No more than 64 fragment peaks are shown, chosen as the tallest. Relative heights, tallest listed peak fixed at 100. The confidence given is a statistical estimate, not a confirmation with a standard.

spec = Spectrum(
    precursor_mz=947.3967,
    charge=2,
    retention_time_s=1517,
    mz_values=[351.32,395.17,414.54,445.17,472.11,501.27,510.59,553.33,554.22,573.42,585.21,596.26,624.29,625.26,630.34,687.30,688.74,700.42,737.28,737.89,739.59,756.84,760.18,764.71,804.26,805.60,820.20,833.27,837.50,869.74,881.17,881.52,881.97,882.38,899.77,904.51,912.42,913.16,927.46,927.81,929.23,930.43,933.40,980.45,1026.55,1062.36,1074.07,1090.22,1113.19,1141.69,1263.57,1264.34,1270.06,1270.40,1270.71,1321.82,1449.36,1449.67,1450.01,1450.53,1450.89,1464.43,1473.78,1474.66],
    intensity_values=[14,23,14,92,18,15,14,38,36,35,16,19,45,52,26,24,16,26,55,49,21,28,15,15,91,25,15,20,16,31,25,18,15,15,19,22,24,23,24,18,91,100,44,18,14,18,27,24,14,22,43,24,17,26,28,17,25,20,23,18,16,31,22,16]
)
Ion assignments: y4 = 445.17; y5 +K = 573.42; y8 +SSG = 804.26; y9 +E = 933.40; y10 +E = 1062.36; y14 = 1464.43; b6 = 501.27; b11 = 1090.22; b15 = 1449.67; b18++ +PSQ = 881.52; y6 or b7 = 630.34
Shortlist:
- SAAAEAEDSEESSGKPSQN (firm, 99%)
Explained intensity: 23% | Organism: Prymnesium parvum | Measured neutral mass: 1892.779 Da | Order not shown by the fragments: S1-E5, E7-S9, S12-G14, P16-Q18

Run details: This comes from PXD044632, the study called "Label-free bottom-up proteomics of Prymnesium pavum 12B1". Sample from Prymnesium parvum. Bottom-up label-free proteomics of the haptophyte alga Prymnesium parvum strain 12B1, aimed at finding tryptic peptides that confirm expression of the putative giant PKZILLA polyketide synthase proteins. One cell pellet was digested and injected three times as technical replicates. Sample conditions: strain: 12B1; material: lyophilized cell pellet; extract: tryptic peptides (urea/SDS lysate). Protein cleavage by trypsin. The measurements used Orbitrap Fusion as the mass spectrometer and CID for fragmentation. Fragment m/z values are accurate only to about 0.5.